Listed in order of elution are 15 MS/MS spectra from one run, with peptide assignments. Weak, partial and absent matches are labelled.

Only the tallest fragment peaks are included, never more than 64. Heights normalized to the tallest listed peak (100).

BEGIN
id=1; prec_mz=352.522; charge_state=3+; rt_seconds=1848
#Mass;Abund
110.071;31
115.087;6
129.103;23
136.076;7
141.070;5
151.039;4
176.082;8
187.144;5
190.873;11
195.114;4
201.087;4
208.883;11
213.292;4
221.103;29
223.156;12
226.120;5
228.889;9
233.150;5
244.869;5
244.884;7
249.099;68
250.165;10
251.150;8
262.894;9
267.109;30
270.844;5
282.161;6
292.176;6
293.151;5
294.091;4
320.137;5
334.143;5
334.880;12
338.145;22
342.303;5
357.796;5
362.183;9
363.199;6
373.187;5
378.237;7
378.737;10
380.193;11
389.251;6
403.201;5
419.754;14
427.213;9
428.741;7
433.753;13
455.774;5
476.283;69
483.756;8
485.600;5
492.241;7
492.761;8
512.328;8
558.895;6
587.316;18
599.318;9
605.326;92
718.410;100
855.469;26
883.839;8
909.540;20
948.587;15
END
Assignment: AEHIESRTL
Match confidence: confident
Alternatives: nothing close
Peak identities: 233.150 = y2+, 389.251 = y3+, 476.283 = y4+, 605.326 = y5+, 718.410 = y6+, 855.469 = y7+, 492.761 = y8++, 201.087 = b2+, 338.145 = b3+, 226.120 = b4++, 587.316 = y5-H2O+, 483.756 = y8-H2O++, 320.137 = b3-H2O+, 403.201 = b7-H2O++, 223.156 = internal HI-CO, 249.099 = internal EH-H2O, 251.150 = internal HI, 267.109 = internal EH, 362.183 = internal EHI-H2O, 380.193 = internal EHI, 110.071 = H immonium

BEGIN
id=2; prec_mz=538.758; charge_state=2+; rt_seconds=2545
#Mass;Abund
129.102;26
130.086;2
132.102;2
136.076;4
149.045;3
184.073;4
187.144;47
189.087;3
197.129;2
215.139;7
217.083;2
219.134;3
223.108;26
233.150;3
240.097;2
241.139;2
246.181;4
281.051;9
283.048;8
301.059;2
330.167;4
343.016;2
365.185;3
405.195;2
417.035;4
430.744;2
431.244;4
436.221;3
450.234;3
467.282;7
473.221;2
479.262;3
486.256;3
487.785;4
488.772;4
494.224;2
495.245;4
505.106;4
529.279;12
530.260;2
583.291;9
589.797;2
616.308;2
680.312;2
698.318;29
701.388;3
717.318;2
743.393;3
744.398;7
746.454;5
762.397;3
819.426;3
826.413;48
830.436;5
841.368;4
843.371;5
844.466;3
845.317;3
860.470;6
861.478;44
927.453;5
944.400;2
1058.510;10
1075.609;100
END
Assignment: SYKDFAMSK
Match confidence: confident
Alternatives: nothing close
Peak identities: 365.185 = y3+, 436.221 = y4+, 583.291 = y5+, 698.318 = y6+, 826.413 = y7+, 495.245 = y8++, 494.224 = b4+, 843.371 = b7+, 129.102 = y1-H2O+, 130.086 = y1-NH3+, 680.312 = y6-H2O+, 405.195 = y7-NH3++, 223.108 = a2+, 136.076 = Y immonium

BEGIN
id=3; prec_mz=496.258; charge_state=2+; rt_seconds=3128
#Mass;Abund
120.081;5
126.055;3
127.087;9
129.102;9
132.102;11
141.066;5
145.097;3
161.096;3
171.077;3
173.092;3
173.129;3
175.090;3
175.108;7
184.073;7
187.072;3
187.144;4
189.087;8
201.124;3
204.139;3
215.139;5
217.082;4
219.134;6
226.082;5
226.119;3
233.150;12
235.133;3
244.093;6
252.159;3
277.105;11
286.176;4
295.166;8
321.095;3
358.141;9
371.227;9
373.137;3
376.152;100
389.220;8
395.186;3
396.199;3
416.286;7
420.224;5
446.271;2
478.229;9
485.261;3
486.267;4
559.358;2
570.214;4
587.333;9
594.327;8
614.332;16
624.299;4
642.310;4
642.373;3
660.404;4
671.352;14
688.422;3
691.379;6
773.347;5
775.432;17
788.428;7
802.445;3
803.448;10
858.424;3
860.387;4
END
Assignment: SEDTIRASL
Match confidence: fairly confident
Alternatives: nothing close
Peak identities: 132.102 = y1+, 219.134 = y2+, 446.271 = y4+, 559.358 = y5+, 660.404 = y6+, 775.432 = y7+, 217.082 = b2+, 201.124 = y2-H2O+, 189.087 = a2+

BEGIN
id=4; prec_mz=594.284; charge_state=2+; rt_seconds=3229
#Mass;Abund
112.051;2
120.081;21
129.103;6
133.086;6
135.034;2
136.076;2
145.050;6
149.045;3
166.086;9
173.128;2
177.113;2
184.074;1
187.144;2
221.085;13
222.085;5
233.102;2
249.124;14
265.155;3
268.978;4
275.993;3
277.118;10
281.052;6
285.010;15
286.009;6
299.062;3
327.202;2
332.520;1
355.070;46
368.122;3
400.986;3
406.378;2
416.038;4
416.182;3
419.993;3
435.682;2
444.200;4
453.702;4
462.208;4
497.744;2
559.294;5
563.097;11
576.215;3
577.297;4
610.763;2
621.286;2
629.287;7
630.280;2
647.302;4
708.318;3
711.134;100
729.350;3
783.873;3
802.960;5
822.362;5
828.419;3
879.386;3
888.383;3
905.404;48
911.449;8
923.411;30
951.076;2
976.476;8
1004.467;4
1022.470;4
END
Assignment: FESKESNTVF
Match confidence: confident
Alternatives: nothing close
Peak identities: 166.086 = y1+, 265.155 = y2+, 911.449 = y8+, 277.118 = b2+, 621.286 = b5+, 708.318 = b6+, 822.362 = b7+, 923.411 = b8+, 462.208 = b8++, 1022.470 = b9+, 905.404 = b8-H2O+, 1004.467 = b9-H2O+, 249.124 = a2+, 120.081 = F immonium

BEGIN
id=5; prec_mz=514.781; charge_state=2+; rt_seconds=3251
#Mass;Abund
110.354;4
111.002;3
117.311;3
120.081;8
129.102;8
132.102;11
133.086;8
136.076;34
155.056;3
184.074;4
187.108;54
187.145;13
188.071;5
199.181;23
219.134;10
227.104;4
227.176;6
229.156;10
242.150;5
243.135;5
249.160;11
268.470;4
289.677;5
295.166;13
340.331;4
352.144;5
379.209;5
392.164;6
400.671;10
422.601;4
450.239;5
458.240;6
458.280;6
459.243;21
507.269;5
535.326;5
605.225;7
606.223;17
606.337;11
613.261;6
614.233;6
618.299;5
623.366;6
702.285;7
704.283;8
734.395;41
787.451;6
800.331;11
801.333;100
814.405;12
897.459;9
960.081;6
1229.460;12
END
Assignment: IQHAGVQYI
Match confidence: confident
Alternatives: nothing close
Peak identities: 132.102 = y1+, 295.166 = y2+, 458.240 = y8++, 242.150 = b2+, 379.209 = b3+, 507.269 = b5+, 606.337 = b6+, 734.395 = b7+, 897.459 = b8+, 136.076 = Y immonium

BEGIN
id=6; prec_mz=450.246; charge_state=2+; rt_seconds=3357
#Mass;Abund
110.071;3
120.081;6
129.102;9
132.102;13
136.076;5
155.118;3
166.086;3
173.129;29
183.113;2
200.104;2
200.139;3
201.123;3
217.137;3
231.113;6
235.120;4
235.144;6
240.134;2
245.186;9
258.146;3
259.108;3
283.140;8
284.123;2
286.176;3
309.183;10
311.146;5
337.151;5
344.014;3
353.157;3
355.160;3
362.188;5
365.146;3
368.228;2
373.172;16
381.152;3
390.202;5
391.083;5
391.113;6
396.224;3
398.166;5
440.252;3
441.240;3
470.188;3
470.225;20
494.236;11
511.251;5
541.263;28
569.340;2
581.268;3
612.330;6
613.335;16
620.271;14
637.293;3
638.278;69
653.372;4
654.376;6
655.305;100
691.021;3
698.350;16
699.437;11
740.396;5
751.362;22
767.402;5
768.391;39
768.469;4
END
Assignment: KEDPANIL
Match confidence: confident
Alternatives: nothing close
Peak identities: 132.102 = y1+, 245.186 = y2+, 258.146 = b2+, 373.172 = b3+, 470.225 = b4+, 541.263 = b5+, 655.305 = b6+, 768.391 = b7+, 240.134 = b2-H2O+, 355.160 = b3-H2O+, 637.293 = b6-H2O+, 638.278 = b6-NH3+, 751.362 = b7-NH3+, 740.396 = a7+, 441.240 = prec-H2O++, 283.140 = internal PAN, 284.123 = internal DPA, 396.224 = internal PANI, 398.166 = internal DPAN
Probable co-eluting peptide: MLRGPGPGL/2 at m/z 449.25, with 286.176 = y3+, 440.252 = y5+, 612.330 = b6+, 653.372 = y7+

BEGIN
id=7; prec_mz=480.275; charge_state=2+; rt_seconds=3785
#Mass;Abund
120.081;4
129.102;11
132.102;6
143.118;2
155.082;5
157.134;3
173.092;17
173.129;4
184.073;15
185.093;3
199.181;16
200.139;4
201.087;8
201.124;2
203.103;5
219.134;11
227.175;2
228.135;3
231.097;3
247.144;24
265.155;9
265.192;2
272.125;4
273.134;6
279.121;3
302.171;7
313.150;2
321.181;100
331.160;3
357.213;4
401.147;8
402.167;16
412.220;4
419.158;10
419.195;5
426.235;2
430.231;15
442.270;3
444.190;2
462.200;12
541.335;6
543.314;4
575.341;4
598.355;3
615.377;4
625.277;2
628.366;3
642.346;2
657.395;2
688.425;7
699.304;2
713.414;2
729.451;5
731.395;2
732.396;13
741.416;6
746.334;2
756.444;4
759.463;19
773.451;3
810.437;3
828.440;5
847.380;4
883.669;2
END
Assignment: AEALKEVSL
Match confidence: confident
Alternatives: nothing close
Peak identities: 132.102 = y1+, 219.134 = y2+, 575.341 = y5+, 688.425 = y6+, 759.463 = y7+, 201.087 = b2+, 272.125 = b3+, 642.346 = b6+, 741.416 = b7+, 828.440 = b8+, 201.124 = y2-H2O+, 810.437 = b8-H2O+, 173.092 = a2+

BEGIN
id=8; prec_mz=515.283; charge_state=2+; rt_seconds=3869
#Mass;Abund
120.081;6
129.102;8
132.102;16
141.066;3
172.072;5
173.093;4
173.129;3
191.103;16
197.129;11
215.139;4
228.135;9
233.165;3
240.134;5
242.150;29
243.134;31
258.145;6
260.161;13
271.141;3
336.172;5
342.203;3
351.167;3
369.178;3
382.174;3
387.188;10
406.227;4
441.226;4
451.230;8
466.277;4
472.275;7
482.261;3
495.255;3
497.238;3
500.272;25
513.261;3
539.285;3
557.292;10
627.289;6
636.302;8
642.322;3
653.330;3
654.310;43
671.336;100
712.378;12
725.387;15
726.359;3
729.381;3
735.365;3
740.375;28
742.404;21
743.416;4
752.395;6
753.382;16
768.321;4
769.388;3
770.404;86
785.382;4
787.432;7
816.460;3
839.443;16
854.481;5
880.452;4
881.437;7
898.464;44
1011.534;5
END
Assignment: KEEIGNVQL
Match confidence: confident
Alternatives: nothing close
Peak identities: 132.102 = y1+, 260.161 = y2+, 258.145 = b2+, 387.188 = b3+, 500.272 = b4+, 557.292 = b5+, 671.336 = b6+, 336.172 = b6++, 770.404 = b7+, 898.464 = b8+, 242.150 = y2-H2O+, 243.134 = y2-NH3+, 342.203 = y3-NH3+, 240.134 = b2-H2O+, 369.178 = b3-H2O+, 482.261 = b4-H2O+, 539.285 = b5-H2O+, 653.330 = b6-H2O+, 654.310 = b6-NH3+, 752.395 = b7-H2O+, 753.382 = b7-NH3+, 880.452 = b8-H2O+, 881.437 = b8-NH3+, 441.226 = b8-NH3++, 472.275 = a4+, 172.072 = internal GN, 228.135 = internal VQ, 271.141 = internal GNV

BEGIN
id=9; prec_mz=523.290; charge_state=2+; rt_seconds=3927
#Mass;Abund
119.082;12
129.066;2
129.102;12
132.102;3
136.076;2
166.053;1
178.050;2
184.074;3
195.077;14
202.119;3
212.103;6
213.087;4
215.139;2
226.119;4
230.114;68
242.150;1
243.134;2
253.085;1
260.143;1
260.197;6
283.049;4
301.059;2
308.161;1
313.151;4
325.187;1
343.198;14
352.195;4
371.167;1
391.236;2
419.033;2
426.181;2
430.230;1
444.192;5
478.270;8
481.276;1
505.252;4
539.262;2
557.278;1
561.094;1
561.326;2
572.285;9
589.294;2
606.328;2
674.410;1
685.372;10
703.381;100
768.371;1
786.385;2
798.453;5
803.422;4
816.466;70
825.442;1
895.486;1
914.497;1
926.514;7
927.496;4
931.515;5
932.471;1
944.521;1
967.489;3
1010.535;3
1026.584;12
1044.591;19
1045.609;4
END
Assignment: TQLPQSMKI
Match confidence: confident
Alternatives: nothing close
Peak identities: 132.102 = y1+, 260.197 = y2+, 391.236 = y3+, 478.270 = y4+, 606.328 = y5+, 703.381 = y6+, 352.195 = y6++, 816.466 = y7+, 944.521 = y8+, 230.114 = b2+, 343.198 = b3+, 786.385 = b7+, 685.372 = y6-H2O+, 798.453 = y7-H2O+, 926.514 = y8-H2O+, 927.496 = y8-NH3+, 212.103 = b2-H2O+, 213.087 = b2-NH3+, 325.187 = b3-H2O+, 768.371 = b7-H2O+, 202.119 = a2+, 226.119 = internal PQ, 242.150 = internal QL, 260.143 = internal MK, 313.151 = internal PQS, 444.192 = internal PQSM, 572.285 = internal PQSMK

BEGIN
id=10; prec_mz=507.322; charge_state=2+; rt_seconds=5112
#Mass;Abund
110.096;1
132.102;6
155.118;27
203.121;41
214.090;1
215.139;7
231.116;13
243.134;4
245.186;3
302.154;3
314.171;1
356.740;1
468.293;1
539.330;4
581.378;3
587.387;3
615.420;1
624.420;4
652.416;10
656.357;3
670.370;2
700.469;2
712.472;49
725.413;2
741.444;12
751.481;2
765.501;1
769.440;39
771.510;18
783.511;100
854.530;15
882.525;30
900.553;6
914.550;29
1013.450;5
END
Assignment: IEALVRTVL
Match confidence: confident
Alternatives: nothing close
Peak identities: 132.102 = y1+, 587.387 = y5+, 700.469 = y6+, 771.510 = y7+, 900.553 = y8+, 243.134 = b2+, 314.171 = b3+, 215.139 = a2+
Probable co-eluting peptide: VMAPRTLLL/2 at m/z 507.31, with 231.116 = b2+, 245.186 = y2+, 302.154 = b3+, 615.420 = y5+, 656.357 = b6+, 712.472 = y6+, 769.440 = b7+, 783.511 = y7+, 882.525 = b8+, 914.550 = y8+

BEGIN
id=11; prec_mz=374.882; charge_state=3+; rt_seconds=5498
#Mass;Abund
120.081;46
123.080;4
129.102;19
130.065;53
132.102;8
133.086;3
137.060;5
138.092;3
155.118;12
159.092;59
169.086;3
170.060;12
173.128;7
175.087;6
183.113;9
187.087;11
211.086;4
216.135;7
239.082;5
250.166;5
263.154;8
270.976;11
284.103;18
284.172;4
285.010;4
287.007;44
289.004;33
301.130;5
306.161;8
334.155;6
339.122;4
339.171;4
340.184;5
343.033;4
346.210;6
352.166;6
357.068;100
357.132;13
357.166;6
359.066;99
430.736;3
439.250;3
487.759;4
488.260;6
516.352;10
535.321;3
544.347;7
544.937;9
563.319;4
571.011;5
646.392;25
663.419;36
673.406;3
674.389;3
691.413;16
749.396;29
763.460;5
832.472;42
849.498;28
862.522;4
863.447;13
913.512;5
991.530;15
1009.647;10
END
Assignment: KSKSIFWNL
Match confidence: confident
Alternatives: nothing close
Peak identities: 132.102 = y1+, 216.135 = b2+, 544.347 = b5+, 691.413 = b6+, 346.210 = b6++, 439.250 = b7++, 991.530 = b8+, 673.406 = b6-H2O+, 674.389 = b6-NH3+, 430.736 = b7-NH3++, 487.759 = b8-NH3++, 516.352 = a5+, 663.419 = a6+, 120.081 = F immonium, 159.092 = W immonium

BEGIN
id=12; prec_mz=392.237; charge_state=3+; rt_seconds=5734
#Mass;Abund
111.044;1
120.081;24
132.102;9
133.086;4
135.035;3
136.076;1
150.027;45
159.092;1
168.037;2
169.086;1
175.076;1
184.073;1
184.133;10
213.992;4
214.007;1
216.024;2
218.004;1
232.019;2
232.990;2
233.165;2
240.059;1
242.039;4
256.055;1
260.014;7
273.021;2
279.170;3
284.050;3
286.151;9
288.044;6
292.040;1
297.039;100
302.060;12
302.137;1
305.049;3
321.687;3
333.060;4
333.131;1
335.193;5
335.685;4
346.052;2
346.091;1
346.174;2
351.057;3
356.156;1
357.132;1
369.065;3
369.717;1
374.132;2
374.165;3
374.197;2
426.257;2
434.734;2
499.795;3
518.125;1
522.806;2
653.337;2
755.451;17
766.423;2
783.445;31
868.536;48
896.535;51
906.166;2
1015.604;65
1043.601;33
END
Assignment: REERVILFL
Match confidence: leaning
Alternatives: ERDRLILFL (doubtful)
More than one peptide fits the precursor and some of the fragments.
Peak identities (top candidate): 132.102 = y1+, 279.170 = y2+, 286.151 = b2+, 335.685 = b5++, 783.445 = b6+, 896.535 = b7+, 1043.601 = b8+, 653.337 = b5-NH3+, 766.423 = b6-NH3+, 755.451 = a6+, 868.536 = a7+, 1015.604 = a8+, 120.081 = F immonium

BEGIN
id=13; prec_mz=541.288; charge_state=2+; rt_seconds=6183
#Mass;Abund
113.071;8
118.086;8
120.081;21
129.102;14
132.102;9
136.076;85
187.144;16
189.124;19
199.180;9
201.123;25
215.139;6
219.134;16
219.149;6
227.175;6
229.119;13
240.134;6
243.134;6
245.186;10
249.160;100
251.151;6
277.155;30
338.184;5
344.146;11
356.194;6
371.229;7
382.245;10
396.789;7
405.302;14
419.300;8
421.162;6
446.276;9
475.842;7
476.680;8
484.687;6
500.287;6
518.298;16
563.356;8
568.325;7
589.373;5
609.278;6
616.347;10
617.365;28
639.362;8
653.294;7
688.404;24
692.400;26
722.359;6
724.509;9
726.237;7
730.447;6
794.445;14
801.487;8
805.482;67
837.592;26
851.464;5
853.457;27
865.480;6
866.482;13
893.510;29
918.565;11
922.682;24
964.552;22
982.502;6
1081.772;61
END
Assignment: VEDVAWHLL
Match confidence: fairly confident
Alternatives: nothing close
Peak identities: 132.102 = y1+, 245.186 = y2+, 382.245 = y3+, 568.325 = y4+, 639.362 = y5+, 853.457 = y7+, 982.502 = y8+, 229.119 = b2+, 344.146 = b3+, 227.175 = y2-H2O+, 201.123 = a2+

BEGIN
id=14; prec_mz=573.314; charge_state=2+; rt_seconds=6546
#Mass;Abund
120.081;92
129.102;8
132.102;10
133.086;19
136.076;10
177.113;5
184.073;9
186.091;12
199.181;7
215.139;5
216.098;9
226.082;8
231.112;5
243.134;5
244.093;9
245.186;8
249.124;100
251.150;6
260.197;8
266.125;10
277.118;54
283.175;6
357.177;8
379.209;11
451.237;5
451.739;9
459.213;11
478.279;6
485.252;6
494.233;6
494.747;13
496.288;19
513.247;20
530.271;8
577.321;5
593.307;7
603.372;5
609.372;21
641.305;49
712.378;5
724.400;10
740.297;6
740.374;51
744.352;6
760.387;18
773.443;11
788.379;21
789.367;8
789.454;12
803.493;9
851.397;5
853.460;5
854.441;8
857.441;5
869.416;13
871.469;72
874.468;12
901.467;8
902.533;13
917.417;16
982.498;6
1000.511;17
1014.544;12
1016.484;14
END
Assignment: NELWTEIKL
Match confidence: fairly confident
Alternatives: nothing close
Peak identities: 132.102 = y1+, 260.197 = y2+, 603.372 = y5+, 789.454 = y6+, 902.533 = y7+, 244.093 = b2+, 357.177 = b3+, 226.082 = b2-H2O+, 216.098 = a2+
Probable co-eluting peptide: FEFDIHQVI/2 at m/z 574.29, with 277.118 = b2+, 496.288 = y4+, 609.372 = y5+, 724.400 = y6+, 871.469 = y7+, 917.417 = b7+, 1000.511 = y8+, 1016.484 = b8+

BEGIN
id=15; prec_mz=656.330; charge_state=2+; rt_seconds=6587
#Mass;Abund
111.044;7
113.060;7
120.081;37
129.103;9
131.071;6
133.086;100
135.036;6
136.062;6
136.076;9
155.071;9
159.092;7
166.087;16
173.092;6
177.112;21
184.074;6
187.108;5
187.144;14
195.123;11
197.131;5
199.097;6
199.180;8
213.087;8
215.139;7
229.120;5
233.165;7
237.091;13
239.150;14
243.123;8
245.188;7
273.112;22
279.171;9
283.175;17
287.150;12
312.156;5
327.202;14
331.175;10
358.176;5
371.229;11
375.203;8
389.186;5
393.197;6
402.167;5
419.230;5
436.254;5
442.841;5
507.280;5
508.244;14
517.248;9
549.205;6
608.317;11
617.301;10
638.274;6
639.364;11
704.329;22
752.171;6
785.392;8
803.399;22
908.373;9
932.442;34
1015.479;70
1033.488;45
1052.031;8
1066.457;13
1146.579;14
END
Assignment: KEMDLSVETLF
Match confidence: confident
Alternatives: nothing close
Peak identities: 166.087 = y1+, 279.171 = y2+, 389.186 = b3+, 617.301 = b5+, 704.329 = b6+, 803.399 = b7+, 932.442 = b8+, 1033.488 = b9+, 517.248 = b9++, 1146.579 = b10+, 785.392 = b7-H2O+, 393.197 = b7-H2O++, 1015.479 = b9-H2O+, 508.244 = b9-H2O++, 120.081 = F immonium

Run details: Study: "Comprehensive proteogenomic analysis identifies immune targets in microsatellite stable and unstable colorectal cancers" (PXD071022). Biological source: Homo sapiens. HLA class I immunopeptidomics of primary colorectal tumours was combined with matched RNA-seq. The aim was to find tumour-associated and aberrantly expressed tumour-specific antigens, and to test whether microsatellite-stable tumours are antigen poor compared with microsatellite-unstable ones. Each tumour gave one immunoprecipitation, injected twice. The sample: material: primary tumor tissue (colon); clinical group: colorectal adenocarcinoma; extract: HLA class I peptides (W6/32 immunoprecipitation). Digestion protocol: none (no protease). The instrument used was Orbitrap Ascend.